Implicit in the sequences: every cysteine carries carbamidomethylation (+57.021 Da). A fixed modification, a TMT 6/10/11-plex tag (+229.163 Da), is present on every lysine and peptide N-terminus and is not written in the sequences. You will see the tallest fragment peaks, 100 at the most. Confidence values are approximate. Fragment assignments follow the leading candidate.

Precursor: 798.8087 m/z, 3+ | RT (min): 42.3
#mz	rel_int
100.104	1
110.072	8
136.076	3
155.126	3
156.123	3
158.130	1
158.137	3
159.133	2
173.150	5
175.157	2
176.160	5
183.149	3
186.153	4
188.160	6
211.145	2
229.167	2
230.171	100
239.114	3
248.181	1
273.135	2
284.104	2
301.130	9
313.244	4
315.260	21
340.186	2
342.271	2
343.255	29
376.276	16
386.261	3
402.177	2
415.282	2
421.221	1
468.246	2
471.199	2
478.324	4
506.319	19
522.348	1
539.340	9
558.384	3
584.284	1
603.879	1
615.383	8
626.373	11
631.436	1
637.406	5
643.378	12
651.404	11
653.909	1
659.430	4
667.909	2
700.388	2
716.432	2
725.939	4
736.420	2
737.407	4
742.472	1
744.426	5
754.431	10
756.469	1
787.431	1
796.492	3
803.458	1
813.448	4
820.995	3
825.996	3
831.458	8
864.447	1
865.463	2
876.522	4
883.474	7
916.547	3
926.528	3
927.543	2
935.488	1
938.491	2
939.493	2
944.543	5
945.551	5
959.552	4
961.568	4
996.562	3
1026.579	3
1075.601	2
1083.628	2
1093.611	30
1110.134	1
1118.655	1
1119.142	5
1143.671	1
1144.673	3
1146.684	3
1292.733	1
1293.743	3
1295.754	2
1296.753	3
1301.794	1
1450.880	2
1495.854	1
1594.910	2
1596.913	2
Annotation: [(376.276, "y1 +K"), (539.340, "y2 +Y"), (626.373, "y3 +S"), (754.431, "y4 +Q"), (883.474, "y5 +E"), (996.562, "y6 +L"), (1093.611, "y7 +P"), (1450.880, "y8 +K"), (725.939, "y8^2"), (825.996, "y10^2 +SI"), (876.522, "y11^2 +T"), (1026.579, "y13^2 +YH"), (343.255, "b1 +I"), (506.319, "b2 +Y"), (643.378, "b3 +H"), (744.426, "b4 +T"), (831.458, "b5 +S"), (944.543, "b6 +I"), (1301.794, "b7 +K"), (651.404, "b7^2"), (756.469, "b9^2 +PL"), (820.995, "b10^2 +E"), (736.420, "y4-H2O"), (737.407, "y4-NH3"), (865.463, "y5-H2O"), (1075.601, "y7-H2O"), (813.448, "b5-H2O"), (926.528, "b6-H2O"), (315.260, "a1"), (478.324, "a2"), (615.383, "a3"), (716.432, "a4"), (803.458, "a5"), (916.547, "a6"), (183.149, "internal-PL-CO"), (211.145, "internal-PL"), (239.114, "internal-HT"), (273.135, "internal-YH-CO"), (301.130, "internal-YH"), (340.186, "internal-PLE"), (402.177, "internal-YHT"), (468.246, "internal-PLEQ"), (558.384, "internal-SIK"), (659.430, "internal-TSIK"), (110.072, "immonium H"), (136.076, "immonium Y"), (230.171, "whole tag"), (945.551, "b6 iso1")]
Proposed sequence: IYHTSIKPLEQSYK (high)
PTMs: only the fixed ones | Formula: C103[13C]12H183N22[15N]3O29 | Monoisotopic mass: 2393.3927 Da | Precursor error: +4.8 ppm | Explained intensity: 76% | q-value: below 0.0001 | Source protein: Sarcalumenin (Srl, Q7TQ48) | Species: Mus musculus | Neutral mass: 2393.404 Da | Order taken from the database: none

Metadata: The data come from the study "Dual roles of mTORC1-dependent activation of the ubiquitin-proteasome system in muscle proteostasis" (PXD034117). The sample under study is from Mus musculus. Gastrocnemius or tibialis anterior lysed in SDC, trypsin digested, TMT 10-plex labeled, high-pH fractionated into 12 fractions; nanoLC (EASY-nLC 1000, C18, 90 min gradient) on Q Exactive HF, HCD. Conditions of this sample: material: skeletal muscle. Cleavage enzyme: trypsin. Spectra from Q Exactive HF.